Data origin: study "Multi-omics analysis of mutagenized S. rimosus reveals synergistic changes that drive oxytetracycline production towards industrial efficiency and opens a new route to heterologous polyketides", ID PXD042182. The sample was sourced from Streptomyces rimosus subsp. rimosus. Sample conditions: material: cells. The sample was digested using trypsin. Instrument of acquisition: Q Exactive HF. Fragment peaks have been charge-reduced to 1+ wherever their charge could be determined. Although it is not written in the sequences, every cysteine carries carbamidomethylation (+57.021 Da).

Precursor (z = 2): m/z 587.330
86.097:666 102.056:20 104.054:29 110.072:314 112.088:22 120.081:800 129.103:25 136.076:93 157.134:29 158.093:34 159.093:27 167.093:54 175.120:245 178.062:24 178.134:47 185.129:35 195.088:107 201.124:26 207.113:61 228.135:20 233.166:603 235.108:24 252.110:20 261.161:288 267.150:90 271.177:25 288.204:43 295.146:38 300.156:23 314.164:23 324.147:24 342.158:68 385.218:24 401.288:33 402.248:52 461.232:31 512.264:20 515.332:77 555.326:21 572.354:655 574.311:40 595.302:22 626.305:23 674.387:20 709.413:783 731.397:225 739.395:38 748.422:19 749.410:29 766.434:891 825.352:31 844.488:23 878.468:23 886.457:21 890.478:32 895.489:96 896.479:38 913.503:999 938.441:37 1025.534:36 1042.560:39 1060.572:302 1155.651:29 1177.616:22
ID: LFFGHGLNIR - secure
Mods: none | Monoisotopic mass: 1172.6455 Da | Bonds covered: 9 of 9 | Source protein: Ketol-acid reductoisomerase (NADP(+)) (ilvC, A0ABY3YYL1) | Precursor neutral mass: 1172.645 Da | Peptide ends: one end was not made by the enzyme | Residues whose order the peaks leave open: none
Peaks accounted for:
175.120,y1
288.204,y2
402.248,y3
515.332,y4
572.354,y5
709.413,y6
766.434,y7
913.503,y8
1060.572,y9
261.161,b2
886.457,b8
158.093,y1-NH3
271.177,y2-NH3
385.218,y3-NH3
555.326,y5-NH3
749.410,y7-NH3
896.479,y8-NH3
233.166,a2
167.093,int. GH-CO
195.088,int. GH
228.135,int. LN
252.110,int. GHG
267.150,int. FF-CO
295.146,int. FF
342.158,int. FGH
86.097,imm(L/I)
110.072,imm(H)
112.088,imm(R-NH3)
120.081,imm(F)